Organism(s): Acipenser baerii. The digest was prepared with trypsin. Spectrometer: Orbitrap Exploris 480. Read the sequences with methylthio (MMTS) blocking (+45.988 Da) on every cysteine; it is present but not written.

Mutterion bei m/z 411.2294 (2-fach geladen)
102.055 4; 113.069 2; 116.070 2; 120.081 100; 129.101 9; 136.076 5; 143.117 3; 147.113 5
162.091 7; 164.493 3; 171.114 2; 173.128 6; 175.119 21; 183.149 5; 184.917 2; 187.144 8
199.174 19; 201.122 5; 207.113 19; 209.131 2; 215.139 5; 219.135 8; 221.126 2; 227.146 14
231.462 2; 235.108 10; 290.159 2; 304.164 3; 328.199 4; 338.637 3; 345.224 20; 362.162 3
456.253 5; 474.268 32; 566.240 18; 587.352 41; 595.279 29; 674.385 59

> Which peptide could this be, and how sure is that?
- FSIEGLR | firm, 99%

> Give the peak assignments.
imm(E) 102.055 | imm(F) 120.081 | int. GL-CO 143.117 | int. GL 171.114 | int. SI-CO 173.128 | y1 175.119 | int. SI 201.122 | a2 207.113 | b2 235.108 | y3-NH3 328.199 | y3 345.224 | y4-H2O 456.253 | y4 474.268 | y5 587.352 | y6 674.385

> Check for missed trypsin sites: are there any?
No.

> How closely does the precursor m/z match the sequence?
Taking 411.2294 as the calculated m/z, the error equals -0.1 ppm.